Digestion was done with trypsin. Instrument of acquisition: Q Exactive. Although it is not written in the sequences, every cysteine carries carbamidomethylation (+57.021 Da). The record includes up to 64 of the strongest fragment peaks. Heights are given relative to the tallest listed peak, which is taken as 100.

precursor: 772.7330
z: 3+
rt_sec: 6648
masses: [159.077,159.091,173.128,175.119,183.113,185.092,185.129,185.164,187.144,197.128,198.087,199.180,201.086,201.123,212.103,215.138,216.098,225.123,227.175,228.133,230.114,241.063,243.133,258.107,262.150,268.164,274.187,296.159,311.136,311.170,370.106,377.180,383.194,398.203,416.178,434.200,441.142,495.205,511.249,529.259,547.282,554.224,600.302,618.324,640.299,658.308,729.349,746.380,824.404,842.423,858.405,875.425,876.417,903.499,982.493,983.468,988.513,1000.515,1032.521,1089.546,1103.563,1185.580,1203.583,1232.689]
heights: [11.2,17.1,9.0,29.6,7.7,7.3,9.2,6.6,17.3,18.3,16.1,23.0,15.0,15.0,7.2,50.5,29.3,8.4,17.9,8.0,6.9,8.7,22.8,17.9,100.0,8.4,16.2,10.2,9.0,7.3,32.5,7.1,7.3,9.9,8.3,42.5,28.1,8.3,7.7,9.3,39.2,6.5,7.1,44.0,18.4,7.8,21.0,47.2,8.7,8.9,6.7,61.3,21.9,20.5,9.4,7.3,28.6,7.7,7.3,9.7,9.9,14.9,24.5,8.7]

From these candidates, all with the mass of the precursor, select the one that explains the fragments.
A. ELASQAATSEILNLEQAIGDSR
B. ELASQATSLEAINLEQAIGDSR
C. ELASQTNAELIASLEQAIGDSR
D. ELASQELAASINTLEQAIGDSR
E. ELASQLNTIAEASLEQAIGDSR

Choice D, ELASQELAASINTLEQAIGDSR. The counts of b and y ions that match are 12 for A, 12 for B, 11 for C, 15 for D and 11 for E.

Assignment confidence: probable
What each peak is: internal AS = 159.077; internal SI-CO = 173.128; y1+ = 175.119; internal SI-H2O = 183.113; internal LA = 185.129; internal SQ-H2O = 198.087; internal SI = 201.123; internal AAS-H2O = 212.103; a2+ = 215.138; internal SQ = 216.098; b2-H2O+ = 225.123; internal IN = 228.133; internal AAS = 230.114; b2+ = 243.133; internal QE = 258.107; y2+ = 262.150; b3-H2O+ = 296.159; y3+ = 377.180; b4-H2O+ = 383.194; internal ASQE = 416.178; y4+ = 434.200; b5-H2O+ = 511.249; b5+ = 529.259; y5+ = 547.282; y6-H2O+ = 600.302; y6+ = 618.324; b6-H2O+ = 640.299; b6+ = 658.308; y7-NH3+ = 729.349; y7+ = 746.380; b8-H2O+ = 824.404; b8+ = 842.423; y8-NH3+ = 858.405; y8+ = 875.425; b10-H2O+ = 982.493; b10-NH3+ = 983.468; y9+ = 988.513; y10+ = 1089.546; y11-H2O+ = 1185.580; y11+ = 1203.583